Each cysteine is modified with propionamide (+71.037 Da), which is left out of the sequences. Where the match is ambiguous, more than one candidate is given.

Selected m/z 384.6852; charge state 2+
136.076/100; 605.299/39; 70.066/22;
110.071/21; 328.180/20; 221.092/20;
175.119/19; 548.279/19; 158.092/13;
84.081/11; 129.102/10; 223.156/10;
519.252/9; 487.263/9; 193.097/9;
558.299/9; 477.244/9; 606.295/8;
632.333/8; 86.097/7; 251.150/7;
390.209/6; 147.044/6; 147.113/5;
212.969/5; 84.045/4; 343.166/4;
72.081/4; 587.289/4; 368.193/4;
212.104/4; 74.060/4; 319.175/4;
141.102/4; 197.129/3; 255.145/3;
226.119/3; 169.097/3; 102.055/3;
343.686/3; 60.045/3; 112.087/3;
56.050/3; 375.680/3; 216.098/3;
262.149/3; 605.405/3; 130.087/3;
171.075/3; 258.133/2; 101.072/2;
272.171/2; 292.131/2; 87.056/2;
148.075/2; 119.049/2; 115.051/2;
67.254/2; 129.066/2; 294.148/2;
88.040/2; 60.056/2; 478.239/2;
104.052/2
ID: YGASQSR, 0.99
Mods: none
Chemical formula: C31H49N11O12
Calculated monoisotopic mass: 767.3562 Da
Error: -0.5 ppm
Matched intensity: 52%
Backbone bonds with an ion: 6 of 6
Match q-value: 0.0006
From protein: Tight junction protein 2 (TJP2, A0A3Q1NJS7)
Location: 260-266
Organism: Bos taurus
Order not shown by the fragments: none
Annotated peaks: {"imm. S": 60.045, "imm. Q-NH3": 84.045, "imm. Q": 101.072, "imm. R-NH3": 112.087, "internal-GA": 129.066, "imm. Y": 136.076, "y1-NH3": 158.092, "y1": 175.119, "a2": 193.097, "internal-SQ": 216.098, "b2": 221.092, "y2": 262.149, "b3": 292.131, "y6-H2O(2+)": 294.148, "precursor-H2O(2+)": 375.680, "y3": 390.209, "y4": 477.244, "y5": 548.279, "y6-H2O": 587.289, "y6": 605.299}

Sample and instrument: Sampled organism(s): Bos taurus. Experimental condition: strain: German Holstein; material: kidney cortex and medulla; medium: total mixed ration, 15% crude protein. Proteolytic enzyme: trypsin. MS instrument: Q Exactive HF.